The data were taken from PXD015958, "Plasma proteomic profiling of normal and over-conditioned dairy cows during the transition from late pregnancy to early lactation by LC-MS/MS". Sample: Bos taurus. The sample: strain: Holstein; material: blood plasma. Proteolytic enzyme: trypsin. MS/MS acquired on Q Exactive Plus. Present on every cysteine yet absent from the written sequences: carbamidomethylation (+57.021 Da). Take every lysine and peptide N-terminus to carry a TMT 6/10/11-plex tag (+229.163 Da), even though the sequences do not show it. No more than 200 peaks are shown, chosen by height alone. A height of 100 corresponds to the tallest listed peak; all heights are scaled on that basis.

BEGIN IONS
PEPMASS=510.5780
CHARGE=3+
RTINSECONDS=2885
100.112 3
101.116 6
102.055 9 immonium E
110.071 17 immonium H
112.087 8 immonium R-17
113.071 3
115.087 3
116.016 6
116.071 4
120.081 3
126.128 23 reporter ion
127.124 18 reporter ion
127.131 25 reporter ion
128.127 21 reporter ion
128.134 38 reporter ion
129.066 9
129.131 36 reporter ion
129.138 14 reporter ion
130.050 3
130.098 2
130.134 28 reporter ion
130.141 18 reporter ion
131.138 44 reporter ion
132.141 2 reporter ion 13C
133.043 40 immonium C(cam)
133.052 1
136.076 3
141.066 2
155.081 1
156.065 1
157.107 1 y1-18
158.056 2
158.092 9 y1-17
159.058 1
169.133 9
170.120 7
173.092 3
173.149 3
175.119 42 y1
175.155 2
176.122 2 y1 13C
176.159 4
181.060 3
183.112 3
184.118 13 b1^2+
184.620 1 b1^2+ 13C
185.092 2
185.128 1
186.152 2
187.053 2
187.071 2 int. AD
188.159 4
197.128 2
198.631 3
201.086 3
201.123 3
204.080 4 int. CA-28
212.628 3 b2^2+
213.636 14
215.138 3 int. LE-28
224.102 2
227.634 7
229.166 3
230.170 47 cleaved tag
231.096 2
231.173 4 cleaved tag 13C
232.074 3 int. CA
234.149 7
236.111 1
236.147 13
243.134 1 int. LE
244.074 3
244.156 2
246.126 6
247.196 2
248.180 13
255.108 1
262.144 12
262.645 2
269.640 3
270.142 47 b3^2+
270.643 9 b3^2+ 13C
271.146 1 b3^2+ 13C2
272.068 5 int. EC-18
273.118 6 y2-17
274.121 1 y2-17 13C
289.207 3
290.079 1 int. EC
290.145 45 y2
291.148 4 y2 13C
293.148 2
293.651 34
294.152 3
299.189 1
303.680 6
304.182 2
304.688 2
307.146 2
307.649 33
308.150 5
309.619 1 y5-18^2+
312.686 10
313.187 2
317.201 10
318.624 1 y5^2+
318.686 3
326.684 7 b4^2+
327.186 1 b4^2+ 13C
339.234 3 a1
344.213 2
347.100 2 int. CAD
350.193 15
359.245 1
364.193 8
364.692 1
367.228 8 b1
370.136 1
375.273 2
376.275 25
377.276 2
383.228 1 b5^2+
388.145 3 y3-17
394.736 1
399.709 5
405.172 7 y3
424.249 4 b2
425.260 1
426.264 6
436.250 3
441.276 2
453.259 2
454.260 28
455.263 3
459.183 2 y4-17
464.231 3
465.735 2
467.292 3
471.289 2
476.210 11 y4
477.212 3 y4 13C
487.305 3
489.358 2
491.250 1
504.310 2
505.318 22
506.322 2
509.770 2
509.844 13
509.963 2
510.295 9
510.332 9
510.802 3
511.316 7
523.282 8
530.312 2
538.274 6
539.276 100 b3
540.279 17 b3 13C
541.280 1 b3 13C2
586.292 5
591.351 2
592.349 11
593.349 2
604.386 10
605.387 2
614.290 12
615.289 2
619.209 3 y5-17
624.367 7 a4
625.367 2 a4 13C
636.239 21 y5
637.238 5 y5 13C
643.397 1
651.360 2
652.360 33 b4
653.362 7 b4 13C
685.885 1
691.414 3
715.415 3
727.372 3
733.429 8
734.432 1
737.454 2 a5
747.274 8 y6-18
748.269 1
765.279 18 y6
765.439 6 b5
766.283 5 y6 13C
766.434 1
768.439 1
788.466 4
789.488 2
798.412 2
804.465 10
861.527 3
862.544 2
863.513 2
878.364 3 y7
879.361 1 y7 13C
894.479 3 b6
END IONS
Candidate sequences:
1. HGDLLECADDR - very high, 99%
PTMs: only the fixed ones | Chemical formula: C59[13C]4H101N18[15N]O23S | Explained intensity: 59% | Backbone bonds with an ion: 10 of 10 | Measured neutral mass: 1528.712 Da | Termini: one end was not made by the enzyme